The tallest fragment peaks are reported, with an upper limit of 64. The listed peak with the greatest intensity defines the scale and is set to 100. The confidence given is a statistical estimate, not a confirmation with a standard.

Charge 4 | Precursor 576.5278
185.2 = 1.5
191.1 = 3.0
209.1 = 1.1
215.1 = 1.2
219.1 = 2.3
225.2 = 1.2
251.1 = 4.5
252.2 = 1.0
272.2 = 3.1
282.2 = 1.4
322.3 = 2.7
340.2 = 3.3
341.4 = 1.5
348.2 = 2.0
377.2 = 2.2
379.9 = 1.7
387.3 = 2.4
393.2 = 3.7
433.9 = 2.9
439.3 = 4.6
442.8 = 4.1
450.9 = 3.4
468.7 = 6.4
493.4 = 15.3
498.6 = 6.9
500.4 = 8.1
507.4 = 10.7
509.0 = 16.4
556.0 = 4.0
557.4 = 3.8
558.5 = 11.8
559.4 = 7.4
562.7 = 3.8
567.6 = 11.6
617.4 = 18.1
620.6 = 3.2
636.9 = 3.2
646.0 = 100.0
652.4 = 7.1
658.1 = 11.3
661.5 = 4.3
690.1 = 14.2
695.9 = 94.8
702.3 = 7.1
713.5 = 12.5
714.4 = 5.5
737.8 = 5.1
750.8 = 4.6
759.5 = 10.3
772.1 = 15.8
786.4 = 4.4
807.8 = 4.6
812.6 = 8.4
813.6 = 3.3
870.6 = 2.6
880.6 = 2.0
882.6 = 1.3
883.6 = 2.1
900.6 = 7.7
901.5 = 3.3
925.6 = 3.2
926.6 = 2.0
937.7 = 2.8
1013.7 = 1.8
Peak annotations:
y1 185.2
a2 191.1
b2 219.1
b9++ 507.4
y11++ 617.4
y12++ 646.0
y18+++ 658.1
y19+++ 695.9
y13++ 702.3
y14++ 759.5
b8 900.6
b8 isotope 901.5
Leading candidate: AFLDHAMNLGADYVATGHYAR(+10)
How sure: firm
Other possibilities: none
Chemical formula: C96[13C]6H149N25[15N]4O30S
Calculated monoisotopic mass: 2302.0829 Da
Precursor error: -0.3 ppm
Matched intensity: 51%
Bond coverage: 7 of 20
Taxon: Staphylococcus aureus
Order taken from the database: A1-F2, D4-M7, A11-A20

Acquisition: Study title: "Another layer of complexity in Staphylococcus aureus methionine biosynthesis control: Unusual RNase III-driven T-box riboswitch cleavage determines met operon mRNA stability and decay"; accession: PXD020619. organism=Staphylococcus aureus subsp. aureus str. Newman. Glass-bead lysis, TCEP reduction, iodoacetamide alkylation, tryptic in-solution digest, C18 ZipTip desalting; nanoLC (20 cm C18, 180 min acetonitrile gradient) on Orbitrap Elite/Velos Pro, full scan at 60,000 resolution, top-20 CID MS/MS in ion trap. Recorded for this sample: strain: Newman; material: cells; medium: chemically defined medium without methionine; treatment: methionine addition after methionine deprivation; dose: 10 mM methionine. The digestion used trypsin. Fragments were measured at unit resolution, so match them within 0.5 m/z.